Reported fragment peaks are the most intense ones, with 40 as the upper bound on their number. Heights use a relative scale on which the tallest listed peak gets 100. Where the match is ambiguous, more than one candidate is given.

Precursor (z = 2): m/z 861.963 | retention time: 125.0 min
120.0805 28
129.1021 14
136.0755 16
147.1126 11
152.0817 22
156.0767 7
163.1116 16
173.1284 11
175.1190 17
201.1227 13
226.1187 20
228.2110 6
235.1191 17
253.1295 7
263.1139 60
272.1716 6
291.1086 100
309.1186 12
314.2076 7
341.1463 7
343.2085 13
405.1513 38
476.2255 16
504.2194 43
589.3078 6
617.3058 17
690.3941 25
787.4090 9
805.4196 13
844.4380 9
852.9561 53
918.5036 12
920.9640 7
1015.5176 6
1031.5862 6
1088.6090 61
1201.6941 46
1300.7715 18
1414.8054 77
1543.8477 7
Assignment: [Acetyl]-HENVIGLLDVFTPAR
Estimated confidence: 90%
Not ruled out: none found
Mods: acetylation on the N-terminus
Monoisotopic mass: 1721.9101 Da
Bond coverage: 11 of 14
From protein: Mitogen-activated protein kinase 14 (MAPK14, Q16539)
Annotated peaks:
ion	m/z
Imm-F	120.0805
a1	152.0817
y1	175.1190
b2-18	291.1086
b2	309.1186
y3	343.2085
b3-18	405.1513
b4-18	504.2194
b5-18	617.3058
y6	690.3941
b7-18	787.4090
b7	805.4196
precursor-18^2	852.9561
b8	918.5036
b9-18	1015.5176
y9	1031.5862
y10	1088.6090
y11	1201.6941
y12	1300.7715
y13	1414.8054
y14	1543.8477

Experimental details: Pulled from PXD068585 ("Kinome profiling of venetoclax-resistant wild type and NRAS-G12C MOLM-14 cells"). The sample originates from Homo sapiens. The sample: strain: MOLM-14; material: cells; genotype: NRAS G12C; extract: multiplexed kinase inhibitor bead enrichment. Digestion protease: trypsin. Acquired on Q Exactive HF with HCD.